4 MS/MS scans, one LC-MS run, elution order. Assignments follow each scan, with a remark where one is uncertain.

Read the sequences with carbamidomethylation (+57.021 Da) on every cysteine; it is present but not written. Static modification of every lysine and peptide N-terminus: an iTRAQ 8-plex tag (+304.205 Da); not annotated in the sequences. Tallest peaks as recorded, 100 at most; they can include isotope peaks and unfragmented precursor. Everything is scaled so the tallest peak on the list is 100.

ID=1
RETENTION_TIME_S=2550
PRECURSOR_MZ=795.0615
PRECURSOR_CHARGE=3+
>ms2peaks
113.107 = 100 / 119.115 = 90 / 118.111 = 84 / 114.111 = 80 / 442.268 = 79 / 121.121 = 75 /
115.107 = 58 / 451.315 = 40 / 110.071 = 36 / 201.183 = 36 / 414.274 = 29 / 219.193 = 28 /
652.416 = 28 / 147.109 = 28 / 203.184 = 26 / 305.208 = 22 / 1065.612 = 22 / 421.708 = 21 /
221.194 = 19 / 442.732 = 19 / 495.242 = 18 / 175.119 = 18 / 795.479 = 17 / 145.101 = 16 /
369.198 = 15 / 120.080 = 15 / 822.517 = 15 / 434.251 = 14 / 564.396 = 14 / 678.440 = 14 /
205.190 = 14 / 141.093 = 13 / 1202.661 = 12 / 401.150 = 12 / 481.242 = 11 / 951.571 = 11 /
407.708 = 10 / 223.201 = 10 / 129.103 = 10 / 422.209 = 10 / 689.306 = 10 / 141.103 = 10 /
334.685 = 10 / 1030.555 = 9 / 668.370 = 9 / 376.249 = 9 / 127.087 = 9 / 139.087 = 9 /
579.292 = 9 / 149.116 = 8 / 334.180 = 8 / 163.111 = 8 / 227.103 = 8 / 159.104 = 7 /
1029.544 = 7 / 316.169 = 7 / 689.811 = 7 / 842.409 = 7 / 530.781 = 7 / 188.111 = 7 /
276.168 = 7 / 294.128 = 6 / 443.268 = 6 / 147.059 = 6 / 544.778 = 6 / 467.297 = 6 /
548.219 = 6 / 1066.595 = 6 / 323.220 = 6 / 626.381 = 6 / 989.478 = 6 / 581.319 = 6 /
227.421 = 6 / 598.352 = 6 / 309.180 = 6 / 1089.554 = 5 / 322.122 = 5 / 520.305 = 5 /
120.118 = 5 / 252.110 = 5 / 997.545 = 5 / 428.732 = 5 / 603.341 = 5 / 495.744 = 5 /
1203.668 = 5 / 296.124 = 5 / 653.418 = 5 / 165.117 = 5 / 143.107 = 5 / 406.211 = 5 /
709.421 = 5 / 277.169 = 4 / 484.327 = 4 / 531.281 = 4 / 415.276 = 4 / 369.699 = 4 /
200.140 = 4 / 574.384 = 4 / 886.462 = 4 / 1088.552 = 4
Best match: unassigned

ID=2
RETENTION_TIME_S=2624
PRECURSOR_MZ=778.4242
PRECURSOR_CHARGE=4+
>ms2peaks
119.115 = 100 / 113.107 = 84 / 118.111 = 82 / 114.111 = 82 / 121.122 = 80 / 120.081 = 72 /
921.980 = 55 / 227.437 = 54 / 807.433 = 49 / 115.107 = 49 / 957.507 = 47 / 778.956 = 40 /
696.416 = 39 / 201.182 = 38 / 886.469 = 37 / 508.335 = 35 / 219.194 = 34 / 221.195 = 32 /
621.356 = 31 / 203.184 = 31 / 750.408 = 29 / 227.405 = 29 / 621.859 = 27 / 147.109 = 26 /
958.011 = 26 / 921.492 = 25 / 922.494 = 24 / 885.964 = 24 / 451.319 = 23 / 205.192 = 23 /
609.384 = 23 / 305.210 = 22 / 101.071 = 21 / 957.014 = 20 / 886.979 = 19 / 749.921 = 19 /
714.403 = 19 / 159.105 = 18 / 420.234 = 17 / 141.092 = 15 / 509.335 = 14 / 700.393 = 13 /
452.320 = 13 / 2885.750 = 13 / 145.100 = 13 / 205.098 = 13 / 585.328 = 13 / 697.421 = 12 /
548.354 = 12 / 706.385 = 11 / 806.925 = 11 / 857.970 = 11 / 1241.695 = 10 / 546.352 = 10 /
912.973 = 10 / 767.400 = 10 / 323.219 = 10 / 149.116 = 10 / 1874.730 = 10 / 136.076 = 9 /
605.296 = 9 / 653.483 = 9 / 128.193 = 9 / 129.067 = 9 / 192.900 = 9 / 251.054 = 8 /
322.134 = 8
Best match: DKNFQWANTGAAVFGAQSTGK
Confidence: high, 99%
Could also be: -
Mods: only the fixed ones; Formula: C118[13C]21H216N37[15N]3O40; Calculated monoisotopic mass: 3109.6713 Da; Share of listed intensity explained: 55%; Cleavages seen: 12 of 20; Order not fixed by the main ion series: K2-Q5, T9-G10, V13-Q17
Ion assignments:
101.07,Q immonium
113.11,reporter ion
114.11,reporter ion
115.11,reporter ion
118.11,reporter ion
119.12,reporter ion
121.12,reporter ion
305.21,tag ion
420.23,b1
451.32,y1
452.32,y1 iso1
508.34,y2
509.34,y2 iso1
609.38,y3
621.36,b5^2
621.86,b5^2 iso1
696.42,y4
697.42,y4 iso1
714.40,b6^2
749.92,b7^2
806.93,b8^2
807.43,y5-NH3
885.96,b10^2
886.47,b10^2 iso1
886.98,b10^2 iso2
912.97,b11-NH3^2
921.49,b11^2
957.01,b12^2
1241.70,b5

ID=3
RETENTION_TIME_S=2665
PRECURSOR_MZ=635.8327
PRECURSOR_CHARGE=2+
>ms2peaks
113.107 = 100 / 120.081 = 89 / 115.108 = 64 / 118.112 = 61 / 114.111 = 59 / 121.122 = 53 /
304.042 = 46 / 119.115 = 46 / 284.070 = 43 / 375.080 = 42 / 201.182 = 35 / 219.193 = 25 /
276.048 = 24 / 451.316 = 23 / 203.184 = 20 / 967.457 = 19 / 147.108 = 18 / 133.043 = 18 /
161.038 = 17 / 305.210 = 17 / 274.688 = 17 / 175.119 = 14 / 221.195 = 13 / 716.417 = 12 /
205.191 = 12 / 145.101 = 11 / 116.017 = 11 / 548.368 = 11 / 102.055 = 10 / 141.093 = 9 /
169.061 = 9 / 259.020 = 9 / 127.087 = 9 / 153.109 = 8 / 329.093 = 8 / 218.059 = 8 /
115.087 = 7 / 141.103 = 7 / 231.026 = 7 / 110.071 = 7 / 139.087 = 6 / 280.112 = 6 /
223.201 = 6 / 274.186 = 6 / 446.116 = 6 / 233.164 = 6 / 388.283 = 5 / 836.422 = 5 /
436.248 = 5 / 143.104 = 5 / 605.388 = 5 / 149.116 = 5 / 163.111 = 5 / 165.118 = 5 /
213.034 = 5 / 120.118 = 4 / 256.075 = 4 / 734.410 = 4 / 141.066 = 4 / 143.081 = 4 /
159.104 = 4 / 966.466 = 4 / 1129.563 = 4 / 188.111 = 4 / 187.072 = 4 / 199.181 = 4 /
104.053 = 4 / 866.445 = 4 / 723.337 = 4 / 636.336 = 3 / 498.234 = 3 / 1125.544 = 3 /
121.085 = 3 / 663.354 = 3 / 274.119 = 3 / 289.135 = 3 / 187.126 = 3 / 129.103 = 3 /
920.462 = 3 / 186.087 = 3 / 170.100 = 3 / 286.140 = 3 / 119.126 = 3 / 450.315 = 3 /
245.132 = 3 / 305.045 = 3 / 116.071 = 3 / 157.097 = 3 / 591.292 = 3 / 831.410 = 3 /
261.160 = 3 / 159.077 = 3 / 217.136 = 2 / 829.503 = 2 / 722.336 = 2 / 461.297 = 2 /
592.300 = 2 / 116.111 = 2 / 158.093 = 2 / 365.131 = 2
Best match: MLMGEVMR
Confidence: low, 60%
Could also be: -
Ion assignments:
102.06,E immonium
104.05,M immonium
113.11,reporter ion
114.11,reporter ion
115.11,reporter ion
116.11,reporter ion
118.11,reporter ion
119.12,reporter ion
120.12,reporter ion
121.12,reporter ion
158.09,y1-NH3
175.12,y1
289.14,y2-NH3
436.25,b1
591.29,y5
722.34,y6
866.45,b5

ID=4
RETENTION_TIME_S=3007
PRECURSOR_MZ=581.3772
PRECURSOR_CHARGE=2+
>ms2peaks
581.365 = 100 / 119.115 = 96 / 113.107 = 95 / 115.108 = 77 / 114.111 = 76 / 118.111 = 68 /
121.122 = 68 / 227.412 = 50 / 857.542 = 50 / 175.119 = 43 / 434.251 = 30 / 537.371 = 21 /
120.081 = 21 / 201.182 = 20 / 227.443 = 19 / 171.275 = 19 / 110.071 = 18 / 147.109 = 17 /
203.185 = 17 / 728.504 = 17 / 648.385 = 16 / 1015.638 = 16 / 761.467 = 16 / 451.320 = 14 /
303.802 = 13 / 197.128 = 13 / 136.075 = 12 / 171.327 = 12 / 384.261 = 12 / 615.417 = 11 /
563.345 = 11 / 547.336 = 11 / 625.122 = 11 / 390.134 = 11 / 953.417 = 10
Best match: EITLLLR
Confidence: very low, 25%
Could also be: ELTLLLR (very low, 25%); ELTLLIR (very low, 25%)
Ion assignments (first sequence):
113.11,reporter ion
114.11,reporter ion
115.11,reporter ion
118.11,reporter ion
119.12,reporter ion
121.12,reporter ion
175.12,y1
384.26,y3-NH3
434.25,b1
547.34,b2
615.42,y5
648.39,b3
728.50,y6
761.47,b4

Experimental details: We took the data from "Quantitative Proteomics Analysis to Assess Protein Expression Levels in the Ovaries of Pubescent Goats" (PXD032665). The sample is from Capra hircus. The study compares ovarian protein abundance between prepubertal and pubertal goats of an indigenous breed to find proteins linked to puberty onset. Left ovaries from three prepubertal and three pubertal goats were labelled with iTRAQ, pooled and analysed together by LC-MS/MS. Ovarian proteins extracted, trypsin digested, iTRAQ labelled and pooled; Easy-nLC 1200 C18 nano-LC (60 min gradient) coupled to Orbitrap Exploris 480, nano-ESI positive, data-dependent acquisition with HCD. Conditions of this sample: strain: Anhui white goat; material: ovary; itraq mix: prepubertal and pubertal ovaries. Peptides were generated by digestion with trypsin.